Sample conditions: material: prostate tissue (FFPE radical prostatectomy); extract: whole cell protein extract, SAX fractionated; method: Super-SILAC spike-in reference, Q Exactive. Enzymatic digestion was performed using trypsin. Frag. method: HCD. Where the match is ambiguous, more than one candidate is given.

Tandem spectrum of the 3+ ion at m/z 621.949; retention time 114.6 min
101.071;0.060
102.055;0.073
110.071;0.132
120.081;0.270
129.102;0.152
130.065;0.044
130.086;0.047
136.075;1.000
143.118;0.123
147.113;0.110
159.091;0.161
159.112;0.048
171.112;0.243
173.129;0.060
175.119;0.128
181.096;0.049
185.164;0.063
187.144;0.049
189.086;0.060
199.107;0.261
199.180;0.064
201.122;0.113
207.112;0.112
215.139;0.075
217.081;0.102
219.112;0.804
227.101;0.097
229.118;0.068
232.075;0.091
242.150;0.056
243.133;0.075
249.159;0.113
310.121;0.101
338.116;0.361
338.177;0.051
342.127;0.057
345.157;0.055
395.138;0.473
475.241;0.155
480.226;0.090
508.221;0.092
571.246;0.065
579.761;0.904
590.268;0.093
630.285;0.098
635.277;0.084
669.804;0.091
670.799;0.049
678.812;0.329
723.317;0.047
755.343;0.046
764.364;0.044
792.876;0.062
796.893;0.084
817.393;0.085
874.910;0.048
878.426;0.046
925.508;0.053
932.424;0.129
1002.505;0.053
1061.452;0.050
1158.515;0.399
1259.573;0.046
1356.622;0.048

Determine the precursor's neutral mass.
Applying (m/z − 1.00728) × 3 yields 1862.825 Da.

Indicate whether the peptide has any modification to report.
Yes. The peptide carries the following: carbamylation on the N-terminus.

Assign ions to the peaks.
102.06 [E immonium], 110.07 [H immonium], 136.08 [Y immonium], 143.12 [internal GL-CO], 171.11 [internal GL], 175.12 [y1], 181.10 [internal PT-H2O], 199.11 [internal PT], 201.12 [internal LD-CO], 227.10 [internal PE], 229.12 [internal LD], 310.12 [a2], 338.12 [b2], 338.18 [y2], 342.13 [internal PED], 395.14 [b3], 475.24 [y3], 480.23 [a4], 508.22 [b4], 571.25 [y9-NH3++], 579.76 [y9++], 590.27 [y4], 630.29 [y10++], 669.80 [y11-H2O++], 678.81 [y11++], 755.34 [y13-NH3++], 817.39 [y6], 932.42 [b8], 1061.45 [y8], 1158.52 [y9], 1259.57 [y10], 1356.62 [y11]

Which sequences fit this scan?
[Carbamyl]-YMGLPTPEDNLDHYR, 99%